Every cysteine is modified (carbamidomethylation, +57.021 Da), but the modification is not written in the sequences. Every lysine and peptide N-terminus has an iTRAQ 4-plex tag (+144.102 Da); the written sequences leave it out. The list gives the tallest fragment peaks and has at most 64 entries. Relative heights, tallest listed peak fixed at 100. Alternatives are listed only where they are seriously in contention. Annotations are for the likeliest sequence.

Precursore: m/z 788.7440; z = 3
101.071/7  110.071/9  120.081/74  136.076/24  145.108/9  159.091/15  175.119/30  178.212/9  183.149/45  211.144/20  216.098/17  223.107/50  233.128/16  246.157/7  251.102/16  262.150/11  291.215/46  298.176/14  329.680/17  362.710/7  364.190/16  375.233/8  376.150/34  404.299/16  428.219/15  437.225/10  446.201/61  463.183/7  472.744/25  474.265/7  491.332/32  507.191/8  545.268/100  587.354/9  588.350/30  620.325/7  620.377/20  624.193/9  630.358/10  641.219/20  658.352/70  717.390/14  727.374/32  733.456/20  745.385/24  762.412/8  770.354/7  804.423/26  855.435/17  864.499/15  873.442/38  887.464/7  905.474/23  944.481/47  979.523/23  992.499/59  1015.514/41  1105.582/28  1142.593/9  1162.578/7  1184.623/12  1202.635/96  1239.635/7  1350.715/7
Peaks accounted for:
immonium Q: 101.071
immonium F: 120.081
tag ion: 145.108
y_1: 175.119
int PL-CO: 183.149
int PL: 211.144
int SQ: 216.098
a_1: 246.157
y_2: 262.150
int PLS: 298.176
y_3: 375.233
b_3: 446.201
b_4: 545.268
y_5: 588.350
a_5: 630.358
b_5: 658.352
y_6: 717.390
b_6-H2O: 727.374
b_6: 745.385
y_7: 804.423
b_7-H2O: 855.435
b_7: 873.442
y_8-H2O: 887.464
y_8: 905.474
b_8: 944.481
y_9: 992.499
b_9: 1015.514
y_10: 1105.582
b_10: 1162.578
y_11-H2O: 1184.623
y_11: 1202.635
Peptide: EGDVLSQAAFPLSTSENVLSR (99%)
Mods: only the fixed ones | Chemical formula: C99[13C]3H166N27[15N]O36 | Mass error: +0.5 ppm | Matched intensity: 65% | Cleavages seen: 17 of 20 | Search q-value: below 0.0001 | From protein: Golgb1 protein (Golgb1, B2RWW2) | Position in protein: 2761-2781 | Organism: Mus musculus | Observed mass: 2363.210 Da | Residues whose order the peaks leave open: E1-D3, N17-V18

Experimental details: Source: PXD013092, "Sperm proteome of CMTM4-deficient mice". The sample analysed here came from Mus musculus. Protein cleavage by trypsin. For these measurements the instrument was Q Exactive.